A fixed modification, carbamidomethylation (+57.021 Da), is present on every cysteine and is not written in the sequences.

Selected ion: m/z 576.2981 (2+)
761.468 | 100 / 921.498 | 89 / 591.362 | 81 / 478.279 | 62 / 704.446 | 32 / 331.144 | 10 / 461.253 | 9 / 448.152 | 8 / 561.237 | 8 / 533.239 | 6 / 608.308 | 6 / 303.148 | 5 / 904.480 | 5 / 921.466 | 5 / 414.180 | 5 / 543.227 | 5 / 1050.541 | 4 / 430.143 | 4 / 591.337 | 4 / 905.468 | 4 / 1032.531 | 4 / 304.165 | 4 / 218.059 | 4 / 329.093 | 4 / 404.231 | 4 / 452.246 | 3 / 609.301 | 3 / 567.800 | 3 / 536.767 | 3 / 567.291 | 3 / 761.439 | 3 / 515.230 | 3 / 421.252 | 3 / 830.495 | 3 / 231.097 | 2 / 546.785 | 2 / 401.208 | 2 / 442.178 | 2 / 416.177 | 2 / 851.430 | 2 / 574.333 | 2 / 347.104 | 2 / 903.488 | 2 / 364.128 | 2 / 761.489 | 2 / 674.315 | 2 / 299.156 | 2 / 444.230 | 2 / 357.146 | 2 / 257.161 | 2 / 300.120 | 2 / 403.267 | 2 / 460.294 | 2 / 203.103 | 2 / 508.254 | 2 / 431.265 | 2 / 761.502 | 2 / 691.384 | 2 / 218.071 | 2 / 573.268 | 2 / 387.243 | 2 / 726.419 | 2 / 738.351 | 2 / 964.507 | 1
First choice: TECGLLGFVVG (very strong, 99%)
Modifications: only the fixed ones | Cleavage: one end was not made by the enzyme
Ion assignments:
mz,ion
203.103,a2
231.097,b2
329.093,int ECG-H2O
347.104,int ECG
421.252,y4
430.143,b4-H2O
444.230,int CGLL
448.152,b4
478.279,y5
543.227,b5-H2O
561.237,b5
567.291,precursor-H2O 2+
591.362,y6
674.315,b6
704.446,y7
761.468,y8
921.498,y9
1032.531,y10-H2O
1050.541,y10

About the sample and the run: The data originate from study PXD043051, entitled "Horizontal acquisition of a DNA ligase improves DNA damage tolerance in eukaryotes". The material is from Adineta vaga. The protease used was trypsin. Instrument = timsTOF Pro.